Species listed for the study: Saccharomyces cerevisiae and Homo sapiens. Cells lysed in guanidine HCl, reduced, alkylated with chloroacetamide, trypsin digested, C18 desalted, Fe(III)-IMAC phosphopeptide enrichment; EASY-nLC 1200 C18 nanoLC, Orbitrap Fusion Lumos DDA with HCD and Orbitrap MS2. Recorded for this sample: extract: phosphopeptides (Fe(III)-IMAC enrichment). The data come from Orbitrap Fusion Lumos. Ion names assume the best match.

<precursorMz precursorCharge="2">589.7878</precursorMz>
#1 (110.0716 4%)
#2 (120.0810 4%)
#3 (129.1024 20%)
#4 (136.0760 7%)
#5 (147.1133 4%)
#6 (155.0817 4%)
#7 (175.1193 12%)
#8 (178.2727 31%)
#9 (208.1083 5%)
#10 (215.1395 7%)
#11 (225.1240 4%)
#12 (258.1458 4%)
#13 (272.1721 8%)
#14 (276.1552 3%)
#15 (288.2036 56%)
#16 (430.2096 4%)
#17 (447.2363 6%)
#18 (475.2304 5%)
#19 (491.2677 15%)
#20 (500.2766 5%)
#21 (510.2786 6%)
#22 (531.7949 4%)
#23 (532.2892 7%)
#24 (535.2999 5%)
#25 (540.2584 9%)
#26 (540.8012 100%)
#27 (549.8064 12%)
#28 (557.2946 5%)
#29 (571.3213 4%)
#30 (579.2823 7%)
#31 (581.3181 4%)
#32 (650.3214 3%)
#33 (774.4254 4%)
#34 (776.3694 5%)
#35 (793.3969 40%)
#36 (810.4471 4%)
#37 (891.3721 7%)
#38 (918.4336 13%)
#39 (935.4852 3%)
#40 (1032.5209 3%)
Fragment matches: y(1) +R 175.1193; y(2) +L 288.2036; y(5) +APD 571.3213; b(8) 891.3721; y(8)-H3PO4 810.4471; b(5)-H3PO4 510.2786; b(6)-H3PO4 581.3181; b(8)-H3PO4 793.3969; p-H3PO4^2+ 540.8012
Shortlist:
#1 NRGLS[Phospho]APDLR: confident
PTMs: phosphorylation on S5
Chemical formula: C45H80N17O18P
Neutral mass: 1177.561 Da
Residues whose order the peaks leave open: N1-S5, A6-D8